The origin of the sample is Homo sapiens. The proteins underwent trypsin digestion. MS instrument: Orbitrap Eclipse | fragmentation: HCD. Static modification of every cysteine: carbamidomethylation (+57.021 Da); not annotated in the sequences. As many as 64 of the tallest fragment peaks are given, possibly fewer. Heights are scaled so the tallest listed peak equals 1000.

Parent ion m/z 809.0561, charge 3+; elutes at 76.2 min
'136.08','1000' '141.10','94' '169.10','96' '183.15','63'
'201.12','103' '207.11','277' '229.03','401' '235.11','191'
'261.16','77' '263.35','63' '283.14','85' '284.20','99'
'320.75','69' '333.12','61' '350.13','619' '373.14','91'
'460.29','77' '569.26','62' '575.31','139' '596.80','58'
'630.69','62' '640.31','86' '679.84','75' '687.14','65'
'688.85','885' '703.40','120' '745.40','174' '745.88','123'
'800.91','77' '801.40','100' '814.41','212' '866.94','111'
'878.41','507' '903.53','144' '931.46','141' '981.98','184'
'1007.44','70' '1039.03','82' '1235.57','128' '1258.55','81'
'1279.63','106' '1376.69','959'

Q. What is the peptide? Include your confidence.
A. YADLTEDQLPSCESLKDTIAR (confidence 99%)

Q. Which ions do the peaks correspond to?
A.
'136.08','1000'[imm(Y)] '141.10','94'[n/a] '169.10','96'[n/a] '183.15','63'[n/a]
'201.12','103'[internal SL] '207.11','277'[a2] '229.03','401'[n/a] '235.11','191'[b2]
'261.16','77'[n/a] '263.35','63'[n/a] '283.14','85'[n/a] '284.20','99'[n/a]
'320.75','69'[n/a] '333.12','61'[n/a] '350.13','619'[b3] '373.14','91'[internal EDQ]
'460.29','77'[y4] '569.26','62'[n/a] '575.31','139'[y5] '596.80','58'[y10^2]
'630.69','62'[n/a] '640.31','86'[y11^2] '679.84','75'[y12-H2O^2] '687.14','65'[n/a]
'688.85','885'[y12^2] '703.40','120'[y6] '745.40','174'[y13^2] '745.88','123'[n/a]
'800.91','77'[y14-NH3^2] '801.40','100'[n/a] '814.41','212'[n/a] '866.94','111'[y15^2]
'878.41','507'[n/a] '903.53','144'[y8] '931.46','141'[y16^2] '981.98','184'[y17^2]
'1007.44','70'[n/a] '1039.03','82'[n/a] '1235.57','128'[n/a] '1258.55','81'[n/a]
'1279.63','106'[y11] '1376.69','959'[y12]

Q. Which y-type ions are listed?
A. y4, y5, y6, y8, y10, y11, y12, y13, y15, y16 and y17.

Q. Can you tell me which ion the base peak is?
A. The identity of the m/z 136.08 peak is imm(Y): the immonium ion of tyrosine.

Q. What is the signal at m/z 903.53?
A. The ion at m/z 903.53 is y8, corresponding to the last 8 residues (SLKDTIAR), charge 1+.